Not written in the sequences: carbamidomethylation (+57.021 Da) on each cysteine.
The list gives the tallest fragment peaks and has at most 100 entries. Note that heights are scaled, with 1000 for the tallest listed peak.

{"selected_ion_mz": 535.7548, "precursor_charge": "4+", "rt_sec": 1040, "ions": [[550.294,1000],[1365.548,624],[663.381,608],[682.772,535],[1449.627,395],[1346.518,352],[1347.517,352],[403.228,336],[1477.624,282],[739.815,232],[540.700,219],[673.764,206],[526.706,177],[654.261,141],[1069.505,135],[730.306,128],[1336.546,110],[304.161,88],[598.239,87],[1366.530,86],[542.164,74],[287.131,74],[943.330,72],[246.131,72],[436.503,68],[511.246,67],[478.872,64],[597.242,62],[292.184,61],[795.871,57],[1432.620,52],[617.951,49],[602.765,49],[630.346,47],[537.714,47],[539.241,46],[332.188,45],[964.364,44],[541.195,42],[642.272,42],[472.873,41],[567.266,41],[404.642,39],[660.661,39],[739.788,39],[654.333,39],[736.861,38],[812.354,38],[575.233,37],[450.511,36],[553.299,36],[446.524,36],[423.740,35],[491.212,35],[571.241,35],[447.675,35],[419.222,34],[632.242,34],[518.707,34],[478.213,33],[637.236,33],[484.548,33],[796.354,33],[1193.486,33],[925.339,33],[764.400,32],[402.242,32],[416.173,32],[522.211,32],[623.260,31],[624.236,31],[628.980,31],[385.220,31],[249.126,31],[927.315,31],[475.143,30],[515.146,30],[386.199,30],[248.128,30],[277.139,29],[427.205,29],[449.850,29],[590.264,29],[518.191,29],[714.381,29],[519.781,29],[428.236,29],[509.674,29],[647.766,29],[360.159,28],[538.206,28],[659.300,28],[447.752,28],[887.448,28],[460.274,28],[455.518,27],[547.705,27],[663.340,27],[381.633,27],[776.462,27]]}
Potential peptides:
#1 CLQHECDHLNGILFVER 99%
Modified residues: only the fixed ones
Theoretical neutral mass: 2138.9990 Da
Mass error: -4.1 ppm
Cleavages seen: 12 of 16
Source protein: Peptide deformylase (def, B2UN70)
Protein positions: 146-162
Taxon: Akkermansia muciniphila
Order not fixed by the main ion series: L2-H4, C6-D7, E16-R17
Matched peaks: 287.131 = y2-NH3, 304.161 = y2, 332.188 = y5++, 385.220 = y3-H2O, 386.199 = y3-NH3, 403.228 = y3, 436.503 = b10+++, 455.518 = b11+++, 522.211 = b4-NH3, 539.241 = b4, 540.700 = b8++, 542.164 = int. HECD, 550.294 = y4, 597.242 = b9++, 654.261 = b10++, 660.661 = y16+++, 663.381 = y5, 673.764 = b11-H2O++, 682.772 = b11++, 730.306 = b12-H2O++, 736.861 = y12++, 776.462 = y6, 925.339 = b7-H2O, 943.330 = b7, 1193.486 = b9, 1346.518 = b11-H2O, 1347.517 = b11-NH3, 1449.627 = a12, 1477.624 = b12

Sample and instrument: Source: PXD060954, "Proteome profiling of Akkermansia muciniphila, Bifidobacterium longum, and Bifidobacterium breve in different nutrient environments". The analysed material came from Akkermansia muciniphila ATCC BAA-835. The sample: strain: ATCC BAA-835; treatment: monoculture; medium: BHI base medium; material: cell pellet; time: 24 h. Proteolytic enzyme: trypsin. Instrument for these spectra: timsTOF Pro.